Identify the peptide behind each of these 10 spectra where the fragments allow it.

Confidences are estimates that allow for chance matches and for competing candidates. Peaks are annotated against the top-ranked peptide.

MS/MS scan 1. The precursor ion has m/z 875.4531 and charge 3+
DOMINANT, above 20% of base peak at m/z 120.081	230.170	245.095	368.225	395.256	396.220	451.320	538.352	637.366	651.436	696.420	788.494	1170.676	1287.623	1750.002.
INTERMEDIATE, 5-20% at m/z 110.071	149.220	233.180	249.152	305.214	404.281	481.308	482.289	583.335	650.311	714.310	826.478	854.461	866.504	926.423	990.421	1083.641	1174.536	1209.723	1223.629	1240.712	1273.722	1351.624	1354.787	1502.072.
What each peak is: 451.32 y1, 538.35 y2, 651.44 y3, 788.49 y4, 1273.72 y8, 637.37 y8^2, 714.31 b3, 990.42 b5, 1351.62 b8, 1209.72 y8-64, 110.07 Imm-H, 120.08 Imm-F, 305.21 intact tag
Leading candidate: (+304.21)-M(+31.99)MDFETFLPM(+15.99)LQHISK(+304.21)
Chance of being right: 20%
Alternative assignments: (+304.21)-MM(+31.99)DFETFLPM(+15.99)LQHISK(+304.21), 15%; something unlisted, 65%

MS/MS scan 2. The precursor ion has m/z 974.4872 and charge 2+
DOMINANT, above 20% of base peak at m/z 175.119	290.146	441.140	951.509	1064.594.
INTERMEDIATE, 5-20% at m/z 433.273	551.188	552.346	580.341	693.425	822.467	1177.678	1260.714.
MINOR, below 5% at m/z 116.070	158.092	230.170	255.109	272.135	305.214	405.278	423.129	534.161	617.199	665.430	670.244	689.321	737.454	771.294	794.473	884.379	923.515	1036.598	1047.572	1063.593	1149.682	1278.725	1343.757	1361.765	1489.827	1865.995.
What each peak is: 175.12 y1, 290.15 y2, 441.14 y3, 670.24 y5, 771.29 y6, 884.38 y7, 433.27 b1, 580.34 b2, 693.43 b3, 822.47 b4, 951.51 b5, 1064.59 b6, 1177.68 b7, 1278.73 b8, 158.09 y1-17, 272.14 y2-18, 423.13 y3-18, 551.19 y4-18, 1047.57 b6-17, 1260.71 b8-18, 1361.77 b9-18, 1489.83 b10-18, 405.28 a1, 552.35 a2, 665.43 a3, 794.47 a4, 923.52 a5, 1036.60 a6, 1149.68 a7, 305.21 intact tag
Leading candidate: [+304.2071]-QFLEELLTTQC[+47.9847]DR
Chance of being right: 40%
Alternative assignments: something unlisted, 60%

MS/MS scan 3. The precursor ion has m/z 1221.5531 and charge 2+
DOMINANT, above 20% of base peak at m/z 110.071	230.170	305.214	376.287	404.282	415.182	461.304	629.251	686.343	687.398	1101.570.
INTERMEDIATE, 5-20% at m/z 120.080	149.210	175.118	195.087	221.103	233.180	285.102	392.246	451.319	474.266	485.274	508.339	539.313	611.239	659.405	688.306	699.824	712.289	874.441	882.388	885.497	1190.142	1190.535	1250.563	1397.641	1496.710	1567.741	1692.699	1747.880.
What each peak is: 629.25 y6, 404.28 b1, 461.30 b2, 687.40 b4, 885.50 b6, 1101.57 b8, 1250.56 b9, 1397.64 b10, 1496.71 b11, 1567.74 b12, 611.24 y6-18, 712.29 y7-64, 882.39 y9-64, 376.29 a1, 659.41 a4, 195.09 int(HG), 285.10 int(M[+15.9949]H), 415.18 int(PTTD), 110.07 Imm-H, 120.08 Imm-F, 305.21 intact tag
Leading candidate: [+304.2071]-VGPEPTTDC[+45.9877]FVAVM[+15.9949]HGETEG
Chance of being right: 90%

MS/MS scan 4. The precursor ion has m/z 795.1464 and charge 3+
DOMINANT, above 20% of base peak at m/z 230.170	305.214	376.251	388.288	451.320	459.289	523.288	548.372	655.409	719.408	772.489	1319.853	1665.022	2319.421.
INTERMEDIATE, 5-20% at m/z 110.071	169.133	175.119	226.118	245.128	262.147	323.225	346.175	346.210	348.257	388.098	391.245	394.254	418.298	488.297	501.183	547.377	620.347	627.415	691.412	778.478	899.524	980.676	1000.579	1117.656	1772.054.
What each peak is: 451.32 y1, 548.37 y2, 980.68 y3, 547.38 y4^2, 1319.85 y6, 1665.02 y9, 376.25 b1, 523.29 b2, 719.41 b4, 459.29 b2-64, 655.41 b4-64, 899.52 b6-64, 1000.58 b7-64, 1772.05 b11-64, 348.26 a1, 691.41 a4, 245.13 int(PF), 346.18 int(PFT), 772.49 int(PELK(+304.21)), 305.21 intact tag
Leading candidate: (+304.21)-AM(+15.99)PVPFTPELK(+304.21)PK(+304.21)
Chance of being right: 99%
Theoretical neutral mass: 2382.4167 Da
Bonds covered: 8 of 12

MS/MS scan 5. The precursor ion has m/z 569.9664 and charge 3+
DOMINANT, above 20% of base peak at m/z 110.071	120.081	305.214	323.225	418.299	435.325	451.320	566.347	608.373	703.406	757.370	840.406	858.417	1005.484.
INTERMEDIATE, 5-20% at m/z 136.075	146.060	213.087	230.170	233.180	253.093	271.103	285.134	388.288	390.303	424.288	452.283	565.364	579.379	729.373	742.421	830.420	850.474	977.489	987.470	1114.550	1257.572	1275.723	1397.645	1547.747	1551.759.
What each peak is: 451.32 y1, 566.35 y2, 703.41 y3, 850.47 y4, 418.30 b1, 608.37 b2, 757.37 b3, 858.42 b4, 1005.48 b5, 1257.57 b7, 840.41 b4-18, 987.47 b5-18, 390.30 a1, 729.37 a3, 830.42 a4, 977.49 a5, 253.09 int(HD), 285.13 int(FH), 110.07 Imm-H, 120.08 Imm-F, 305.21 intact tag
Leading candidate: [+304.2071]-LW[+3.9949]C[+45.9877]TFHDK[+304.2071]
Chance of being right: 40%
Alternative assignments: something unlisted, 60%

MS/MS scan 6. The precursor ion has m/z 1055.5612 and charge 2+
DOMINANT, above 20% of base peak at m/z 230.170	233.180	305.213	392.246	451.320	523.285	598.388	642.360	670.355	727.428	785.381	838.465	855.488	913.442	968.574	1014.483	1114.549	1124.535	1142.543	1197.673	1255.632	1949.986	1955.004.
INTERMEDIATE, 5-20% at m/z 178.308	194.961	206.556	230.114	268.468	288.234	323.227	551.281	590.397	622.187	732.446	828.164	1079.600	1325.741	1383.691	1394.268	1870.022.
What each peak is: 451.32 y1, 598.39 y2, 727.43 y3, 855.49 y4, 968.57 y5, 1197.67 y7, 1325.74 y8, 392.25 b1, 523.29 b2, 670.36 b3, 785.38 b4, 913.44 b5, 1014.48 b6, 1142.54 b7, 1255.63 b8, 1383.69 b9, 838.47 y4-17, 1079.60 y6-17, 1124.54 b7-18, 642.36 a3, 1114.55 a7, 230.11 int(QT), 305.21 intact tag
Leading candidate: (+304.21)-SMFDQTQIQEFK(+304.21)
Chance of being right: 99%
Theoretical neutral mass: 2109.1062 Da
Bonds covered: 11 of 11

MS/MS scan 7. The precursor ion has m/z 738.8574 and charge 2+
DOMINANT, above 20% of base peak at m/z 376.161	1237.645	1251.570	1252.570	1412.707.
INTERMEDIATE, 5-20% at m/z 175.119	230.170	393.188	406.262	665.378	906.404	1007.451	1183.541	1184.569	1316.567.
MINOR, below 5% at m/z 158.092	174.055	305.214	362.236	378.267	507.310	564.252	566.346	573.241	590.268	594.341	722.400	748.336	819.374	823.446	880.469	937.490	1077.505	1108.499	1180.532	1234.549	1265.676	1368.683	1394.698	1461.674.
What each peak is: 175.12 y1, 393.19 y2, 406.26 b1, 507.31 b2, 594.34 b3, 665.38 b4, 722.40 b5, 823.45 b6, 880.47 b7, 937.49 b8, 158.09 y1-17, 376.16 y2-17, 590.27 y5-64, 748.34 y7-64, 819.37 y8-64, 906.40 y9-64, 1007.45 y10-64, 378.27 a1, 566.35 a3, 305.21 intact tag
Leading candidate: (+304.21)-TTSAGTGGM(+15.99)W(+31.99)R
Chance of being right: 90%
Theoretical neutral mass: 1475.6999 Da
Bonds covered: 10 of 10

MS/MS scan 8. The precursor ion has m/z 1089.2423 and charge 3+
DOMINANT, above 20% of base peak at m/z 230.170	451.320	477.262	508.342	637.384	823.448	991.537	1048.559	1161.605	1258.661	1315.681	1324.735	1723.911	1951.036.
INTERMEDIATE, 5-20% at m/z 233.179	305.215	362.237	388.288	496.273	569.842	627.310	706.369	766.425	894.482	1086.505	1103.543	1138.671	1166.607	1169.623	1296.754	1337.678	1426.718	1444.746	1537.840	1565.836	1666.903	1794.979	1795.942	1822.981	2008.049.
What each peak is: 451.32 y1, 508.34 y2, 637.38 y3, 766.43 y4, 823.45 y5, 894.48 y6, 991.54 y7, 496.27 y7^2, 1048.56 y8, 1161.61 y9, 1258.66 y10, 1315.68 y11, 362.24 b1, 477.26 b2, 706.37 b5, 1138.67 b6, 569.84 b6^2, 1324.74 b8, 1565.84 b11, 1666.90 b12, 1723.91 b13, 1822.98 b14, 1951.04 b15, 2008.05 b16, 1426.72 y12-17, 1537.84 a11, 1794.98 a14, 305.22 intact tag
Leading candidate: (+304.21)-GDTGAK(+304.21)GEP(+15.99)GATGVQGPP(+15.99)GPAGEEGK(+304.21)
Chance of being right: 70%
Alternative assignments: something unlisted, 30%

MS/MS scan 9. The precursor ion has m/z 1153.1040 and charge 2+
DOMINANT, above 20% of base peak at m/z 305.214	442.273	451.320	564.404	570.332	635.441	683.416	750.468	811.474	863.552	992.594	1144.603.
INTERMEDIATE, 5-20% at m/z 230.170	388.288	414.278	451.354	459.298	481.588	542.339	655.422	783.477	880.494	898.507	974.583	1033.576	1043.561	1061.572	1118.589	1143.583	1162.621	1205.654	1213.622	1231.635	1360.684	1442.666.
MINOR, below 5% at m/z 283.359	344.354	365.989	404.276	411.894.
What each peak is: 451.32 y1, 564.40 y2, 635.44 y3, 750.47 y4, 863.55 y5, 992.59 y6, 442.27 b1, 570.33 b2, 683.42 b3, 811.47 b4, 898.51 b5, 1061.57 b6, 1162.62 b7, 974.58 y6-18, 880.49 b5-18, 1043.56 b6-18, 1144.60 b7-18, 414.28 a1, 542.34 a2, 655.42 a3, 783.48 a4, 1033.58 a6, 1143.58 prec-17^2, 305.21 intact tag
Leading candidate: [+304.2071]-HQIQSYTC[+45.9877]EIDALK[+304.2071] picked at isotope +2
Chance of being right: 90%

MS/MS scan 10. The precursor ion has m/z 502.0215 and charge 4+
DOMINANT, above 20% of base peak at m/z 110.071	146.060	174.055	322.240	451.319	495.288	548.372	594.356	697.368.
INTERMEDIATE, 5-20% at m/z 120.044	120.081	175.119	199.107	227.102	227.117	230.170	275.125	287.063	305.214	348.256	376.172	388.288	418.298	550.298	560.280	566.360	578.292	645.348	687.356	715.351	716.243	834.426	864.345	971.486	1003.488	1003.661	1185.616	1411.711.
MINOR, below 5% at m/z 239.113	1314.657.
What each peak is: 451.32 y1, 548.37 y2, 697.37 y3, 834.43 y4, 971.49 y5, 1185.62 y7, 1314.66 y8, 1411.71 y9, 495.29 b1, 594.36 b2, 566.36 a2, 199.11 int(PE-28), 227.10 int(PE), 239.11 int(TH), 275.13 int(HH), 287.06 int(HC[+45.9877]), 376.17 int(THH), 578.29 int(PEITH), 715.35 int(PEITHH), 110.07 Imm-H, 305.21 intact tag
Leading candidate: [+304.2071]-W[+3.9949]VPEITHHC[+45.9877]PK[+304.2071]
Chance of being right: 40%
Alternative assignments: something unlisted, 60%

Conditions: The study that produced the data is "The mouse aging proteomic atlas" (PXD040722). The biological material was derived from Mus musculus. Enzymatic digestion was performed using trypsin. Data were collected on Orbitrap Fusion Lumos.